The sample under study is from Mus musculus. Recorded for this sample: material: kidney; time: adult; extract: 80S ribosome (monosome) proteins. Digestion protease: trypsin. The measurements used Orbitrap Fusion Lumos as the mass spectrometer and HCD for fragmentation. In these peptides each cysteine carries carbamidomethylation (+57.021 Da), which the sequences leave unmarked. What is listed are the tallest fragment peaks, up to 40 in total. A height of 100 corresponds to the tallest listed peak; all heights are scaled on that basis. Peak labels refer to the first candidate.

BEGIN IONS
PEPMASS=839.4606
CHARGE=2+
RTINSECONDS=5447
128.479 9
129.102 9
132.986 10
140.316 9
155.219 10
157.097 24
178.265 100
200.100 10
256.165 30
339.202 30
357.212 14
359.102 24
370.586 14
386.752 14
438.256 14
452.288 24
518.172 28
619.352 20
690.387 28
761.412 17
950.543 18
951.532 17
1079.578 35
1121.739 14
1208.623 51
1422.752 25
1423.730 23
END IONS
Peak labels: 619.352 y5, 690.387 y6 +A, 950.543 y8 +FL, 1079.578 y9 +E, 1208.623 y10 +E, 1422.752 y12 +TL, 761.412 y13 2+ +V, 157.097 b1 +(carb)-L, 256.165 b2 +V, 357.212 b3 +T, 339.202 b3-H2O, 452.288 b4-H2O, 129.102 a1
Proposed sequence: (carb)-LVTLEEFLASTQRK
Conf.: fairly confident, 85%
Mods: carbamylation on the N-terminus
Formula: C74H124N20O24
Calculated mass: 1676.9097 Da
Matched intensity: 52%
Bonds covered: 8 of 13
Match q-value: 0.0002
Protein match: Nucleobindin-1 (Nucb1, Q02819)
Observed mass: 1676.907 Da